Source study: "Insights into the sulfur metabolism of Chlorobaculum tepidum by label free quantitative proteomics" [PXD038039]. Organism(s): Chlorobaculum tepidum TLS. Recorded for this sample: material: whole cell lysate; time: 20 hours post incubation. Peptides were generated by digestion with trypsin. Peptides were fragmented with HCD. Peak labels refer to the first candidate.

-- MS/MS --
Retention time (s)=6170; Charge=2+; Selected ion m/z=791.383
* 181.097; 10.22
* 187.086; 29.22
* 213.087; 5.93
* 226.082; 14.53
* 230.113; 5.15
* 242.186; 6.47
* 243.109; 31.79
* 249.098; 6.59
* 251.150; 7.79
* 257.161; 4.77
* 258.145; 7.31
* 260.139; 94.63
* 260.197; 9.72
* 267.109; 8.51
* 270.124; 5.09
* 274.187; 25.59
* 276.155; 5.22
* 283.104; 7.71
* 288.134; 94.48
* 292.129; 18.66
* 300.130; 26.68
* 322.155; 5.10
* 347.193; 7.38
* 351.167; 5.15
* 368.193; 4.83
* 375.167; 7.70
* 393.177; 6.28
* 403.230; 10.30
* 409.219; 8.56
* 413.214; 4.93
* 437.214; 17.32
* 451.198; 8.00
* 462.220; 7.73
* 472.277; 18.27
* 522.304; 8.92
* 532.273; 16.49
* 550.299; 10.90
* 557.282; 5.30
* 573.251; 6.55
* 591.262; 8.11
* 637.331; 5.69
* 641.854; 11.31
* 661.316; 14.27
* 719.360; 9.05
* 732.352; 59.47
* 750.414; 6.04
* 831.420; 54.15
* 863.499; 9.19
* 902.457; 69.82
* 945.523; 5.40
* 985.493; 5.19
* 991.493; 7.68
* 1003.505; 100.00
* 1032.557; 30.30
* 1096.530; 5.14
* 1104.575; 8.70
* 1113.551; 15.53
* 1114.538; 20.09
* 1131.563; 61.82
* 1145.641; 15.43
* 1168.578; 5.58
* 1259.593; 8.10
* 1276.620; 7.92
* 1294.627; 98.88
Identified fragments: {"230.11": "internal-QT", "257.16": "y2-NH3", "260.14": "a2", "270.12": "b2-H2O", "274.19": "y2", "288.13": "b2", "292.13": "internal-YQ", "375.17": "internal-YQT-H2O", "393.18": "internal-YQT", "403.23": "y3", "451.20": "b3", "532.27": "y4", "557.28": "y10-H2O++", "661.32": "y5", "732.35": "y6", "831.42": "y7", "902.46": "y8", "985.49": "y9-H2O", "1003.51": "y9", "1113.55": "y10-H2O", "1114.54": "y10-NH3", "1131.56": "y10", "1276.62": "y11-H2O", "1294.63": "y11"}
Putative peptide: TWYQTAVAEEEVR, 99%
Modifications: none; Elemental formula: C70H104N18O24; Theoretical neutral mass: 1580.7471 Da; Protein match: N-acetylmuramoyl-L-alanine amidase (CT1225, Q8KD30); Protein's organism: Chlorobaculum tepidum; Observed mass: 1580.751 Da; Order not fixed by the main ion series: T1-W2, V12-R13